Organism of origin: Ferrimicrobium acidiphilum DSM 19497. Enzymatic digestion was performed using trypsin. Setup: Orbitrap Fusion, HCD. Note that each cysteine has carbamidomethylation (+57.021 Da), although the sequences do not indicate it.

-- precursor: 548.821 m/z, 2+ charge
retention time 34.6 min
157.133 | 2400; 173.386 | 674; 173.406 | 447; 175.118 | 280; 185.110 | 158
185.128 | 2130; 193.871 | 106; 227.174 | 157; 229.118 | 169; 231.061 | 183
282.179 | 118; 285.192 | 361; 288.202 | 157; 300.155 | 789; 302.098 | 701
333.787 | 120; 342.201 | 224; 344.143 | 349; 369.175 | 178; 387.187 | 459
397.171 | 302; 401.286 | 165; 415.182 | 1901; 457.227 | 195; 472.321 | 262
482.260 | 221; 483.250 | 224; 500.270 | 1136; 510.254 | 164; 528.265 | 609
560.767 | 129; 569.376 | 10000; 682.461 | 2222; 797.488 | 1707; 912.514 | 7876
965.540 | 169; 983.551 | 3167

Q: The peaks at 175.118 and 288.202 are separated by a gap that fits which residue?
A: With a residue mass of 113.084, leucine or isoleucine (L/I) matches the gap of 113.084.

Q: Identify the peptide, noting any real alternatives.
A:
* LAN(+0.98)DLPALIR (99%)

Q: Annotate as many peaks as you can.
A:
ion	m/z
y1+	175.118
y2+	288.202
y3+	401.286
y4+	472.321
y5+	569.376
y5++	285.192
y6+	682.461
y7+	797.488
y8+	912.514
y9+	983.551
b2+	185.128
b3+	300.155
b4+	415.182
b5+	528.265
y9-H2O+	965.540
b4-H2O+	397.171
b5-H2O+	510.254
a2+	157.133
a4+	387.187
a5+	500.270
internal LI	227.174
internal DL	229.118
internal N(+0.98)D	231.061
internal LPA	282.179
internal AN(+0.98)D	302.098
internal N(+0.98)DL	344.143

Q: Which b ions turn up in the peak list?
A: b2, b3, b4 and b5.